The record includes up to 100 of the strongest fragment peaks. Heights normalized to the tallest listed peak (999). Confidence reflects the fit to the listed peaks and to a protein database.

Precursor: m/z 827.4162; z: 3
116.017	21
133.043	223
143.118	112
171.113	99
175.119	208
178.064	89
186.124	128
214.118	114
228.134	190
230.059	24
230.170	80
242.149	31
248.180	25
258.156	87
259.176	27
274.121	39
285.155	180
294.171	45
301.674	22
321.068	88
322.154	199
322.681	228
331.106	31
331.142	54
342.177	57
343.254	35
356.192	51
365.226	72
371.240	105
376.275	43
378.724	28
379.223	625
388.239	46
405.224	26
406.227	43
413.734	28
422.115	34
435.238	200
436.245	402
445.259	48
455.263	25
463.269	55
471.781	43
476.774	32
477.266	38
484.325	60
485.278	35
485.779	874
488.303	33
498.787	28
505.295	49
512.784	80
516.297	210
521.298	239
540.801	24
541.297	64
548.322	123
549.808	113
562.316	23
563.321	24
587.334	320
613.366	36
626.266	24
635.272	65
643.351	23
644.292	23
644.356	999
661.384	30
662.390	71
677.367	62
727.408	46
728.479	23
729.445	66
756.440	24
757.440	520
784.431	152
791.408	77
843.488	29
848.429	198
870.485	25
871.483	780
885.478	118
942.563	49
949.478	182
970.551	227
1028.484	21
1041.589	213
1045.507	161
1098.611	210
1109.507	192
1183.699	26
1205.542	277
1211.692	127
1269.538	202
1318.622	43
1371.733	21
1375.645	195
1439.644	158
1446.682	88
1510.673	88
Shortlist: {"[TMT6plex]-SAGAAGINVAGLC[Carbamidomethyl]C[Carbamidomethyl]TGNELLM[Oxidation]R": "99%"}
PTMs: a TMT 6/10/11-plex tag on the N-terminus, carbamidomethylation on C13, carbamidomethylation on C14 and oxidation on M21 | Calculated monoisotopic mass: 2479.2184 Da | Mass error: +3.4 ppm | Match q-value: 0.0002 | Observed mass: 2479.227 Da | Residues whose order the peaks leave open: S1-A2
Explained peaks:
- 175.119: y1 +R
- 322.154: y2 +M[Oxidation]
- 435.238: y3 +L
- 548.322: y4 +L
- 677.367: y5 +E
- 791.408: y6 +N
- 848.429: y7 +G
- 949.478: y8 +T
- 1109.507: y9 +C[Carbamidomethyl]
- 1269.538: y10 +C[Carbamidomethyl]
- 635.272: y10(2+)
- 1439.644: y12 +GL
- 1510.673: y13 +A
- 388.239: b2 +[TMT6plex]-SA
- 445.259: b3 +G
- 516.297: b4 +A
- 587.334: b5 +A
- 644.356: b6 +G
- 757.440: b7 +I
- 871.483: b8 +N
- 970.551: b9 +V
- 1041.589: b10 +A
- 1098.611: b11 +G
- 1211.692: b12 +L
- 1371.733: b13 +C[Carbamidomethyl]
- 258.156: y2-64
- 371.240: y3-64
- 484.325: y4-64
- 613.366: y5-64
- 727.408: y6-64
- 784.431: y7-64
- 885.478: y8-64
- 1045.507: y9-64
- 1205.542: y10-64
- 626.266: y10-18(2+)
- 1318.622: y11-64
- 1375.645: y12-64
- 1446.682: y13-64
- 488.303: a4
- 729.445: a7
- 843.488: a8
- 942.563: a9
- 1183.699: a12
- 143.118: internal GI-28
- 171.113: internal GI
- 186.124: internal NV-28
- 214.118: internal NV
- 228.134: internal IN
- 242.149: internal AGI
- 274.121: internal LC[Carbamidomethyl]
- 285.155: internal GIN
- 321.068: internal C[Carbamidomethyl]C[Carbamidomethyl]
- 331.142: internal GLC[Carbamidomethyl]
- 342.177: internal NVAG
- 356.192: internal AGIN
- 422.115: internal C[Carbamidomethyl]C[Carbamidomethyl]T
- 133.043: immonium C(cam)
- 230.170: intact tag

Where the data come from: Origin (species): Oceanidesulfovibrio marinus. Recorded for this sample: run type: fraction series; strain: CS1; material: cells. The sample was digested using trypsin. The peptide ions were fragmented by HCD; the mass spectrometer was Q Exactive Plus.